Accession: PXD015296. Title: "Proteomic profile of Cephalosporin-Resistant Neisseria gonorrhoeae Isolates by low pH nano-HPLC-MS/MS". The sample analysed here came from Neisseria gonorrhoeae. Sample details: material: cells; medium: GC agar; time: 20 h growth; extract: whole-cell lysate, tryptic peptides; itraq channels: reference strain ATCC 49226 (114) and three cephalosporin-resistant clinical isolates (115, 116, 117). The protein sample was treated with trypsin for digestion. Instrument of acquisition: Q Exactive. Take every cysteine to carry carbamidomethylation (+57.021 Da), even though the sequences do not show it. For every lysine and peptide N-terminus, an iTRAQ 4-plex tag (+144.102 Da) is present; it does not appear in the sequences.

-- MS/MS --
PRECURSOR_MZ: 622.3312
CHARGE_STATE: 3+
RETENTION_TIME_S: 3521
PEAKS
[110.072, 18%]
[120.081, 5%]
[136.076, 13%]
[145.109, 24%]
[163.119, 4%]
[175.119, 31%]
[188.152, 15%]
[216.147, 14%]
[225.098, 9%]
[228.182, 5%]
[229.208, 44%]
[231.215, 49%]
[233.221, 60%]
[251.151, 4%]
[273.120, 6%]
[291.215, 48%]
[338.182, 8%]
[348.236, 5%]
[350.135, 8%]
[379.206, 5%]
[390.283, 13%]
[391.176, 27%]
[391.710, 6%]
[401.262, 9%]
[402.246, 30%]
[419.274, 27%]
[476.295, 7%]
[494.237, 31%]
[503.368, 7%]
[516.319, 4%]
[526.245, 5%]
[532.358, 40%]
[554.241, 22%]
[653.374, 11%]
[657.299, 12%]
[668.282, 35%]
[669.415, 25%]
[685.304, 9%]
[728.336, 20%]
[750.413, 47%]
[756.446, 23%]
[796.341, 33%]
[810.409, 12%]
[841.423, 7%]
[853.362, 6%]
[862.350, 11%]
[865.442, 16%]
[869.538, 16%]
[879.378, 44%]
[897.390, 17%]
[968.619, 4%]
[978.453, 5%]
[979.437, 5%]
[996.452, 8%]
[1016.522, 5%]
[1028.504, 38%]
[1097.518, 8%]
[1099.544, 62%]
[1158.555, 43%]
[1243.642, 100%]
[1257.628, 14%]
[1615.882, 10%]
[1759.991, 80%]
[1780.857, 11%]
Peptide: MDYNQTVLSHLQK 99%
Mods: only the fixed ones
Elemental formula: C76[13C]6H133N21[15N]2O24S
Bond coverage: 11 of 12
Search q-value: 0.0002
Protein: Suppressor of fused domain protein (E8M63_12340, A0A1D3GD80)
Protein's organism: Neisseria gonorrhoeae
Measured neutral mass: 1863.972 Da
Ion assignments: {"immonium H": 110.072, "immonium Y": 136.076, "tag ion": 145.109, "y1": 291.215, "int(LSH)": 338.182, "b2": 391.176, "y2-H2O": 401.262, "y2-NH3": 402.246, "y2": 419.274, "y7-NH3(2+)": 476.295, "a3": 526.245, "y3": 532.358, "b3": 554.241, "b4": 668.282, "y4": 669.415, "y5": 756.446, "b5": 796.341, "y6": 869.538, "b6-H2O": 879.378, "b6": 897.390, "b7-H2O": 978.453, "b7-NH3": 979.437, "b7": 996.452}
Likely interfering peptide: AYDYALIDR, 2+, precursor 622.33. Ions: y1 175.119, b2 379.206, b3 494.237, b4 657.299, b5 728.336, y6 750.413, b6 841.423, y7 865.442, y8 1028.504